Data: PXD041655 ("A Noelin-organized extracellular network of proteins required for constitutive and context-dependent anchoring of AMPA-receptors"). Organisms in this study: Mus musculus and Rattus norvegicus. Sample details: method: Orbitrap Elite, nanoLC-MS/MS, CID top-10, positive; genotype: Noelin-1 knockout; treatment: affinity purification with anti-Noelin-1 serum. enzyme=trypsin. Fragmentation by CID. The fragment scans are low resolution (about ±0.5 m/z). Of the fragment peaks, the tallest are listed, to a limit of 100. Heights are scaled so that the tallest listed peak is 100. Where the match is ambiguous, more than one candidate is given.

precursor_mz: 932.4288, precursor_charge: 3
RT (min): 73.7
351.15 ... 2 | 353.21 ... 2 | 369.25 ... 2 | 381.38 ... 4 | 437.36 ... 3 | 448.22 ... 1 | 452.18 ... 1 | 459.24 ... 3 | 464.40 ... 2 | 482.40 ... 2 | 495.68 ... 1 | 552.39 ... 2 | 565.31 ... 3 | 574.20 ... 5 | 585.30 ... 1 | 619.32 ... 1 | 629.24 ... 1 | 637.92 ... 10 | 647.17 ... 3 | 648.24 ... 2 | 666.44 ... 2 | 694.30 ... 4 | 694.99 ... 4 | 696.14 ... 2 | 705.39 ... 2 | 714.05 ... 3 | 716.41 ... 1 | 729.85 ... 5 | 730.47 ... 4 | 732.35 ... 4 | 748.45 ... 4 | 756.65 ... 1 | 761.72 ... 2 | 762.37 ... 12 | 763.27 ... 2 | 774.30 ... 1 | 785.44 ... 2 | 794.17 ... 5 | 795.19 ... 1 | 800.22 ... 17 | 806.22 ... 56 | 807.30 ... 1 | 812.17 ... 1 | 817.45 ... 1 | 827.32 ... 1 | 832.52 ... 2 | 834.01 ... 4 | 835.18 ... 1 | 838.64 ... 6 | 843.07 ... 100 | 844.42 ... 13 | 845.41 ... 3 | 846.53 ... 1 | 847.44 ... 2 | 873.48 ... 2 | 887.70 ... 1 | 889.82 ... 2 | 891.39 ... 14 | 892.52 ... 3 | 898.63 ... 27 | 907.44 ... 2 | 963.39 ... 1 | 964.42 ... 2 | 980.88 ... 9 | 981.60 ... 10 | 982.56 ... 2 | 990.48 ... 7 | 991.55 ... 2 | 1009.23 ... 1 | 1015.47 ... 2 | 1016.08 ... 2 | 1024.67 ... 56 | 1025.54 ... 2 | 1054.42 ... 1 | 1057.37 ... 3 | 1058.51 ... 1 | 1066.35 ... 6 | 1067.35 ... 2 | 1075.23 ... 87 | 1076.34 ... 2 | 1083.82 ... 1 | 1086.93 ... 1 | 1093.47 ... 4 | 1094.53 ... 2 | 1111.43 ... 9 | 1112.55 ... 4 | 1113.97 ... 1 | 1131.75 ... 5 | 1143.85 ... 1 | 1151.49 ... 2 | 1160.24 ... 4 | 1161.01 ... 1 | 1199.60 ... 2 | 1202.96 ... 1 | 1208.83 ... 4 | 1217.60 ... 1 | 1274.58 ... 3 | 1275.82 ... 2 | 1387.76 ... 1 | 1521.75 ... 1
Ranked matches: {"IC(+47.98)DPGLTSFEPEALGNLVEGMDFHR": 0.85}
Mods: trioxidation on C2
Mass error: +2.4 ppm
Backbone bonds with an ion: 15 of 24
Residues whose order the peaks leave open: I1-C2, P4-G5, P11-E12, G15-L17, G20-M21, D22-R25
What each peak is:
mz,ion
574.20,y4
762.37,y6 +GM
891.39,y7 +E
990.48,y8 +V
1274.58,y11 +GNL
637.92,y11^2
694.30,y12^2 +L
729.85,y13^2 +A
843.07,y15^2 +PE
907.44,y16^2 +E
980.88,y17^2 +F
1024.67,y18^2 +S
1075.23,y19^2 +T
1131.75,y20^2 +L
806.22,y22^3 +PG
844.42,y23^3 +D
647.17,b6
748.45,b7 +T
1111.43,b10 +SFE
834.01,y15-18^2
898.63,y16-18^2
800.22,y22-18^3
1093.47,b10-18
763.27,y6 iso1
892.52,y7 iso1
991.55,y8 iso1
1094.53,b10-18 iso1
1112.55,b10 iso1